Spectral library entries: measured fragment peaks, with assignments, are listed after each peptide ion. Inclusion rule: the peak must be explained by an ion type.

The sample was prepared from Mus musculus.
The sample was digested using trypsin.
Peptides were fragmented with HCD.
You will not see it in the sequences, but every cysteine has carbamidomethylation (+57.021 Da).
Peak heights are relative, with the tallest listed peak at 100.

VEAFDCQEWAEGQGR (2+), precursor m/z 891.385
175.1189 (32%)[y1+] 186.0873 (18%)[int(GQ)]
191.1177 (14%)[int(AF-CO)] 201.1231 (52%)[a2+]
219.1131 (9%)[int(AF)] 229.1181 (100%)[b2+]
232.1403 (35%)[y2+] 258.1092 (8%)[int(QE)]
276.0659 (8%)[int(DC)] 289.0975 (11%)[int(CQ)]
300.1553 (74%)[b3+] 334.1377 (14%)[int(AFD)]
360.1988 (9%)[y3+] 417.2202 (80%)[y4+]
533.1677 (9%)[int(DCQE)] 546.2631 (62%)[y5+]
562.2522 (9%)[b5+] 617.2999 (91%)[y6+]
803.3755 (89%)[y7+] 914.4142 (10%)[y8-H2O+]
932.4219 (63%)[y8+] 1043.4570 (12%)[y9-NH3+]
1060.4822 (41%)[y9+] 1220.5126 (54%)[y10+]
1318.5194 (9%)[y11-NH3+] 1335.5388 (76%)[y11+]
1482.6022 (35%)[y12+] 1553.6460 (29%)[y13+]
Assignment confidence: confident